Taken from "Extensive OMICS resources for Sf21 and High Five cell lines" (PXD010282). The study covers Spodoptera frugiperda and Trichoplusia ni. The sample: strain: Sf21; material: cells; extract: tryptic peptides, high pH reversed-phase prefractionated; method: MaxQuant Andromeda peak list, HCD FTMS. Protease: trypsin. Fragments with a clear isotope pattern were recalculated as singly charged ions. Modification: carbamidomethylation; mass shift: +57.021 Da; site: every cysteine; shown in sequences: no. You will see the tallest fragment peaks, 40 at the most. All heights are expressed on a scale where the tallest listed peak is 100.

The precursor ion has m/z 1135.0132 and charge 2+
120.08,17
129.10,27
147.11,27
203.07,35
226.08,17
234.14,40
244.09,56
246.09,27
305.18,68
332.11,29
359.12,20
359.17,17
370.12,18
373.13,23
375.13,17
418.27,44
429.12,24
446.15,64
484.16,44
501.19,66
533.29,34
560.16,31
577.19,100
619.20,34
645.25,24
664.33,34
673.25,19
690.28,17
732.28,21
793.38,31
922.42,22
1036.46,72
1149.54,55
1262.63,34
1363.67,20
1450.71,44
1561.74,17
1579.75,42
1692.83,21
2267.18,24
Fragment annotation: y(1) +K at 147.11, y(2) +S at 234.14, y(3) +A at 305.18, y(4) +I at 418.27, y(5) +D at 533.29, y(6) +M at 664.33, y(7) +E at 793.38, y(8) +E at 922.42, y(9) +N at 1036.46, y(10) +I at 1149.54, y(11) +L at 1262.63, y(12) +T at 1363.67, y(13) +S at 1450.71, y(14) +E at 1579.75, y(15) +I at 1692.83, b(2) +SD at 203.07, b(3) +E at 332.11, b(4) +N at 446.15, b(5) +M at 577.19, b(6) +I at 690.28, y(1)-18 at 129.10, y(14)-18 at 1561.74, b(4)-17 at 429.12, b(5)-17 at 560.16, b(6)-17 at 673.25, int EN-18 at 226.08, int EN at 244.09, int NM at 246.09, int DEN at 359.12, int NMI at 359.17, int NEE at 373.13, int ENM at 375.13
Sequence: SDENMIESTLINEEMDIASK
Confidence: very high
Elemental formula: C92H153N23O39S2 | Explained intensity: 82% | Backbone bonds with an ion: 18 of 19 | Order not shown by the fragments: S1-D2